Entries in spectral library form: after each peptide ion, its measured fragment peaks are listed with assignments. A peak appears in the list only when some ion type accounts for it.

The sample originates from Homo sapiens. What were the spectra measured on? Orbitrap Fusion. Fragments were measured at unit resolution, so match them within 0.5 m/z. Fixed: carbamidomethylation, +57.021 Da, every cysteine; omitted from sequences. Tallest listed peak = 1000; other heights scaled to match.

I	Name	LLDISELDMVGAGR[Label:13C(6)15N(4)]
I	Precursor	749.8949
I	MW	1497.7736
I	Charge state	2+
185.09  132 (y1) | 199.17  527 (a2) |
227.10  312 (b2) | 242.09  89 (y2) |
313.18  70 (y3) | 342.18  628 (b3) |
370.19  266 (y4) | 427.21  122 (a4) |
469.28  133 (y5) | 600.30  347 (y6) |
601.28  90 (y6 13C) | 715.28  327 (y7) |
716.31  135 (y7 13C) | 828.40  288 (y8) |
829.37  176 (y8 13C) | 957.44  312 (y9) |
958.39  193 (y9 13C) | 1044.43  1000 (y10) |
1045.41  549 (y10 13C) | 1157.49  229 (y11) |
1158.49  138 (y11 13C) | 1272.55  488 (y12) |
1273.54  401 (y12 13C)
Match probability: 99%

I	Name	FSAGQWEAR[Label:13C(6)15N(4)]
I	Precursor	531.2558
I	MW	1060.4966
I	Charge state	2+
159.04  231 (imm. W) | 185.10  353 (y1) |
207.06  663 (a2) | 217.08  528 (b2-H2O) |
235.08  228 (b2) | 256.11  467 (y2) |
385.24  197 (y3) | 571.29  467 (y4) |
572.25  167 (y4 13C) | 699.30  178 (y5) |
756.33  753 (y6) | 757.32  336 (y6 13C) |
827.37  1000 (y7) | 828.36  444 (y7 13C) |
914.37  738 (y8) | 915.38  455 (y8 13C)
Match probability: 99%